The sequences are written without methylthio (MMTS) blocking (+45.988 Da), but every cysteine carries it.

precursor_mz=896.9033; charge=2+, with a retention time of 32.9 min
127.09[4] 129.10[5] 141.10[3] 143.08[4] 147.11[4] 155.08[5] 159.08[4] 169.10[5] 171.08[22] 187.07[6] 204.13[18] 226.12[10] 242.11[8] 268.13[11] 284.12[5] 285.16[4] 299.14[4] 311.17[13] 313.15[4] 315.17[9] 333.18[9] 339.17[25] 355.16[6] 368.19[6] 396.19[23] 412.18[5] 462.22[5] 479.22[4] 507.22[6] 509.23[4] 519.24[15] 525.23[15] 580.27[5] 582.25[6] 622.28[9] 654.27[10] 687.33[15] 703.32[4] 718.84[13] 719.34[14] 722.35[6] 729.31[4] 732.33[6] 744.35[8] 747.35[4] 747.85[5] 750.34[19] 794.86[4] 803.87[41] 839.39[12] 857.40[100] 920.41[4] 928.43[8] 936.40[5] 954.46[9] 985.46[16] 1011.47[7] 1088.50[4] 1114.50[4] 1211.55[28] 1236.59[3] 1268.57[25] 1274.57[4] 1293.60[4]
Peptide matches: unidentified
Neutral mass: 1791.792 Da

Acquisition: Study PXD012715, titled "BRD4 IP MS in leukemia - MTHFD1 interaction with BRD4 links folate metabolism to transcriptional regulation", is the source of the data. Sample species: Homo sapiens. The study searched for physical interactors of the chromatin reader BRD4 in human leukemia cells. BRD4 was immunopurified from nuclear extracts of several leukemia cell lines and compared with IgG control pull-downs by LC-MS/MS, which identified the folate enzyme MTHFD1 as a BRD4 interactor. The digest was prepared with trypsin. Instrument: Q Exactive; fragmentation: HCD.